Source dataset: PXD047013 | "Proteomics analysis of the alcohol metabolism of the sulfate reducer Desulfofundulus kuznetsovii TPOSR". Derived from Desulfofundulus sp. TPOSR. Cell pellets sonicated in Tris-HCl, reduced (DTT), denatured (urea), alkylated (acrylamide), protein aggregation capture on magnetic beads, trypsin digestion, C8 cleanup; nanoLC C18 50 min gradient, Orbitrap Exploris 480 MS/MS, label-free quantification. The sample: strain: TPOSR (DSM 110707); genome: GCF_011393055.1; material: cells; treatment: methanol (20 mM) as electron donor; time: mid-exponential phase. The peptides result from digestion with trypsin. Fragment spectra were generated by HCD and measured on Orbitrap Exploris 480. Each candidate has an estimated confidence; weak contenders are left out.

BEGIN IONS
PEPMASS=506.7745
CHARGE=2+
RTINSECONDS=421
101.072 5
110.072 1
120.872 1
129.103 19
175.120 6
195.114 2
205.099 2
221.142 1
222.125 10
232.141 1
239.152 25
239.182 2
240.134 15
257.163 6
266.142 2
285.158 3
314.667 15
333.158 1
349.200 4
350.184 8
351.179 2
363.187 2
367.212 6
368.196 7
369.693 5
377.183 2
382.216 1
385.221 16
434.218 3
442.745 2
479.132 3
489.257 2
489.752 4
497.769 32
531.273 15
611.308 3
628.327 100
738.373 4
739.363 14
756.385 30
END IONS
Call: QKQPPAMGR
Conf.: 99%
PTMs: none
Chemical formula: C42H73N15O12S
Monoisotopic mass: 1011.5284 Da
Precursor error: +6.0 ppm
Explained intensity: 79%
Cleavages seen: 8 of 8
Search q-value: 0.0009
Order not shown by the fragments: none
Peak assignments:
y1: 175.12
y2: 232.14
y3: 363.19
y4: 434.22
y5: 531.27
y5++: 266.14
y6: 628.33
y6++: 314.67
y7: 756.39
y8++: 442.75
b2: 257.16
b3: 385.22
y7-NH3: 739.36
b2-H2O: 239.15
b2-NH3: 240.13
b3-H2O: 367.21
b3-NH3: 368.20
a1: 101.07
parent-H2O++: 497.77
internal PP: 195.11